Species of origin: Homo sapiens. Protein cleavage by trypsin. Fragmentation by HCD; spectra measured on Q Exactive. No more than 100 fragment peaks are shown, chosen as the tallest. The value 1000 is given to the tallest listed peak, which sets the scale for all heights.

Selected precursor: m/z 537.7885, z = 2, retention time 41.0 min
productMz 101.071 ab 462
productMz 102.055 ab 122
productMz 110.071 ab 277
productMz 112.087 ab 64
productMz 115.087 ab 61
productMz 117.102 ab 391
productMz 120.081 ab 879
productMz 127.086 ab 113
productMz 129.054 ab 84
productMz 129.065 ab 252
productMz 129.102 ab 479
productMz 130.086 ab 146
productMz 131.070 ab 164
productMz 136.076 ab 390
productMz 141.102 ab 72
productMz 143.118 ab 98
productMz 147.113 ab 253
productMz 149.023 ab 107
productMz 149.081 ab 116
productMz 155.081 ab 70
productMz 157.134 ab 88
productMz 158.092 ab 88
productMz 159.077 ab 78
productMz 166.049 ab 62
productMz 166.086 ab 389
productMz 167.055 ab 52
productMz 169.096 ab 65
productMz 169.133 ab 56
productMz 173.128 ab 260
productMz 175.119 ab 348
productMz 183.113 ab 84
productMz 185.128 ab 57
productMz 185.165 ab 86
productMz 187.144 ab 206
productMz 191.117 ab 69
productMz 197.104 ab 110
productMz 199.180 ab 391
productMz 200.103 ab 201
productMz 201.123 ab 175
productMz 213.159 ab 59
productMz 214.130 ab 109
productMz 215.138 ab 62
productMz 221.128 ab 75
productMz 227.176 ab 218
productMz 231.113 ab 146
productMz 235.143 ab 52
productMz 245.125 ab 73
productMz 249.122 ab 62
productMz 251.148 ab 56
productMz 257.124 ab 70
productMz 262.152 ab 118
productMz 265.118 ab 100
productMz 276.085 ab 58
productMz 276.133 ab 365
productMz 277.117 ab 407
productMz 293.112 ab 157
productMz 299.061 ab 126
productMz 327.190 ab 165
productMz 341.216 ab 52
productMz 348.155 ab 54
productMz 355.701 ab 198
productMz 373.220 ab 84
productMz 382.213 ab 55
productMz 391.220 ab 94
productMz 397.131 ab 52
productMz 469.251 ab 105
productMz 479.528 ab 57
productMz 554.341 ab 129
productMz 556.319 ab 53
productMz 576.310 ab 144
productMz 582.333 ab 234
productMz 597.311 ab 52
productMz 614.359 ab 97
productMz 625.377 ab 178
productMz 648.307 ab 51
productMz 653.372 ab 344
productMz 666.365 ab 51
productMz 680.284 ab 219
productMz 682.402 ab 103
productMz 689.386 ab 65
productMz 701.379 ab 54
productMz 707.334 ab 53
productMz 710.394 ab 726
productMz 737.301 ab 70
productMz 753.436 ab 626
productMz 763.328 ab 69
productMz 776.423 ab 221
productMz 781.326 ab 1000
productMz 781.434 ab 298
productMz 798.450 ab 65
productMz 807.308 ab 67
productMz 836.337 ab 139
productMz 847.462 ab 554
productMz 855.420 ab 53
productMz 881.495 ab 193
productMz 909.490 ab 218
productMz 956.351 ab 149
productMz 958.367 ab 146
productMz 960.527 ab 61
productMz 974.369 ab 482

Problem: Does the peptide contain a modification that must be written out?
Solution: No modification to report.

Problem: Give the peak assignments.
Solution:
| m/z | ion |
|---|---|
| 120.081 | immonium F |
| 710.394 | b8 |
| 753.436 | a9 |
| 101.071 | immonium Q |
| 277.117 | y2-NH3 |
| 166.086 | y1 |
| 276.133 | y2-H2O |
| 653.372 | b7 |
| 781.434 | b9 |
| 582.333 | b6 |
| 909.490 | b10 |
| 200.103 | internal AGA |
| 355.701 | b8(2+) |
| 881.495 | a10 |
| 625.377 | a7 |
| 327.190 | b7(2+) |
| 554.341 | a6 |
| 197.104 | b2-NH3 |
| 214.130 | b2 |
| 469.251 | b5 |
| 682.402 | a8 |
| 391.220 | b9(2+) |
| 257.124 | internal GAQ |
| 112.087 | immonium R-NH3 |
| 348.155 | y3-NH3 |

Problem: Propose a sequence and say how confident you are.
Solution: GRPASLAGAQF
How sure: 99%

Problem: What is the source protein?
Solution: Transcription factor E2-alpha (TCF3, P15923), residues 35 to 45.

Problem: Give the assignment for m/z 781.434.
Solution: Ion: b9. m/z: 781.434. Corresponds to the first 9 residues (GRPASLAGA), charge 1+.